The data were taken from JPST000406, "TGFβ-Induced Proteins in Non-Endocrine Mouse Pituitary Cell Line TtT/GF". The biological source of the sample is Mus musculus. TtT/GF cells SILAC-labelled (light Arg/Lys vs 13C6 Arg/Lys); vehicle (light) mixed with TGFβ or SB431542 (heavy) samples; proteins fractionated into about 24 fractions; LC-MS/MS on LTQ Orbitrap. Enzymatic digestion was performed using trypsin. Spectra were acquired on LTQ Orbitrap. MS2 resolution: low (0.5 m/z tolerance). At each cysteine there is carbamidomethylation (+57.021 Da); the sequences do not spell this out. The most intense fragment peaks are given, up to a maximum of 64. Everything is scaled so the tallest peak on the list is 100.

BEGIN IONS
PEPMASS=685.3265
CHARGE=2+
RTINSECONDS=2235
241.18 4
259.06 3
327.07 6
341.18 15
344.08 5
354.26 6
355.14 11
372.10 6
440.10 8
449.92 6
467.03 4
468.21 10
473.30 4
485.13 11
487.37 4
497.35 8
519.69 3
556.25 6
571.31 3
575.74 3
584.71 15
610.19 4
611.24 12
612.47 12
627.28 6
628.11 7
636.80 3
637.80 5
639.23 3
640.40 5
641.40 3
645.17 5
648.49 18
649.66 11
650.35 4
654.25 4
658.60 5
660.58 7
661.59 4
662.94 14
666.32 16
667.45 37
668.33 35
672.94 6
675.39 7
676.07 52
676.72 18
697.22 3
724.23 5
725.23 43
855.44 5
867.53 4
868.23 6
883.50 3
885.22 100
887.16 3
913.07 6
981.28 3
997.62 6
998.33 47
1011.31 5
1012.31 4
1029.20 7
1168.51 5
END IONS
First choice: SNGLICGGNGVCR(+6) (prob. 99%)
Chemical formula: C46[13C]6H90N20O19S2
Monoisotopic mass: 1368.6334 Da
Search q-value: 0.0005
From protein: Integrin beta-1 (Itgb1, P09055)
Protein's organism: Mus musculus
Observed mass: 1368.638 Da
Order not shown by the fragments: S1-N2, N9-G10, C12-R13
Assigned peaks: 259.06: b3, 341.18: y2, 344.08: a4, 355.14: b4-17, 372.10: b4, 440.10: y3, 468.21: b5-17, 485.13: b5, 556.25: y10(2+), 584.71: y11(2+), 611.24: y5, 627.28: b6-18, 628.11: b6-17, 645.17: b6, 676.07: parent-18(2+), 725.23: y7, 868.23: y8-17, 885.22: y8, 981.28: y9-17, 998.33: y9, 1011.31: b11-18, 1168.51: y11